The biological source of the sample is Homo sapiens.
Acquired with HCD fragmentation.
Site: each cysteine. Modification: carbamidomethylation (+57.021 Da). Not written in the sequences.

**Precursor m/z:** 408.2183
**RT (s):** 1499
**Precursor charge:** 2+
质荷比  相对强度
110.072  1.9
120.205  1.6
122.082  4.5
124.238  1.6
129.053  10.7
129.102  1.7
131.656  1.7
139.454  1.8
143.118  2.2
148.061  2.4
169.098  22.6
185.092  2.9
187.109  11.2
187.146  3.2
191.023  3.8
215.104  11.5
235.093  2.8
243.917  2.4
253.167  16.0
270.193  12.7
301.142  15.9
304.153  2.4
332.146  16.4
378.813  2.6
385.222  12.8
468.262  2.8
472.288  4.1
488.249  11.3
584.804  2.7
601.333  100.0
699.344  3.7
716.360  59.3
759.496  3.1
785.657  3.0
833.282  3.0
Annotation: y5 at 601.33, y6 at 716.36, y3 at 332.15, internal-DIR at 385.22, internal-IR at 270.19, b2 at 215.10, y4 at 488.25, a2 at 187.11, internal-PS at 185.09, y2 at 235.09, y1 at 148.06
Proposed sequence: VDIRPSE (0.99)
Mods: none
Elemental formula: C34H58N10O13
Bond coverage: 6 of 6
Protein match: TBC1 domain family member 25 (TBC1D25, Q3MII6)
Observed mass: 814.422 Da
Residues the ladder does not order: none